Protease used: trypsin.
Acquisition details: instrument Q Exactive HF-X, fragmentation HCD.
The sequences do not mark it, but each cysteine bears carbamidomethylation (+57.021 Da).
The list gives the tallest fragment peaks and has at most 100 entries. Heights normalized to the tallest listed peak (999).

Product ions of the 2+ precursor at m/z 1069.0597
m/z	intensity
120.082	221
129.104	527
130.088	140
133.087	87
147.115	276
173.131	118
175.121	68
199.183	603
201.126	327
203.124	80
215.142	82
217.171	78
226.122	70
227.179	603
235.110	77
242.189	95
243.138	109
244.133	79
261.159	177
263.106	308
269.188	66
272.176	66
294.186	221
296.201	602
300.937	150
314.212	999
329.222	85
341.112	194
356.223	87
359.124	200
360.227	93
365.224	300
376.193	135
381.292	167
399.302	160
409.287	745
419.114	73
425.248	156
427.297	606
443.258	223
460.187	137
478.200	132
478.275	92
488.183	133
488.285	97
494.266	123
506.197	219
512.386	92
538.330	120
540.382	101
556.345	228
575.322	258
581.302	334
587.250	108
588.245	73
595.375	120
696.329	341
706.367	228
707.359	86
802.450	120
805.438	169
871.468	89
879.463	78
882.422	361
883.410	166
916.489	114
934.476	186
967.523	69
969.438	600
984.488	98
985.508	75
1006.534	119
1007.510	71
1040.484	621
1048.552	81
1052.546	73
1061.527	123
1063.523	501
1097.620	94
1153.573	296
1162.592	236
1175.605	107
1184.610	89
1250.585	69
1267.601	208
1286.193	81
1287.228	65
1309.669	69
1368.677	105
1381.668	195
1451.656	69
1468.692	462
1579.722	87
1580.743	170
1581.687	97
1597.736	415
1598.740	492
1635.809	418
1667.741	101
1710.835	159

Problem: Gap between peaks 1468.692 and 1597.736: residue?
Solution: Peak-to-peak difference 129.044; matches glutamate (E), residue mass 129.043.

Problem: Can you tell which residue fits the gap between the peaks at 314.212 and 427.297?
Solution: The peaks are 113.085 apart, matching leucine or isoleucine (L/I) with residue mass 113.084.

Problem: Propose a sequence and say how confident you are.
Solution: LISLIESNNLASWDSEAFK
Match probability: 99%
Alternative assignments: none

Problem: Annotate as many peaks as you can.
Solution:
147.115,y1
294.186,y2
365.224,y3
494.266,y4
581.302,y5
696.329,y6
969.438,y8
1040.484,y9
1153.573,y10
1381.668,y12
1468.692,y13
1597.736,y14
1710.835,y15
227.179,b2
314.212,b3
427.297,b4
540.382,b5
129.104,y1-H2O
130.088,y1-NH3
1250.585,y11-NH3
1451.656,y13-NH3
1579.722,y14-H2O
296.201,b3-H2O
409.287,b4-H2O
967.523,b9-NH3
199.183,a2
399.302,a4
512.386,a5
173.131,int IS-CO
201.126,int IS
215.142,int IE-CO
243.138,int IE
356.223,int LIE
443.258,int SLIE
460.187,int ASWD
120.082,F immonium
1598.740,y14+i
Further peaks fit a co-eluting peptide: DFIKPGITSWDIEEFVDK, charge 2, m/z 1070.05; its peaks: b2 263.106, b3 376.193, y7 879.463, y10 1267.601, y14 1635.809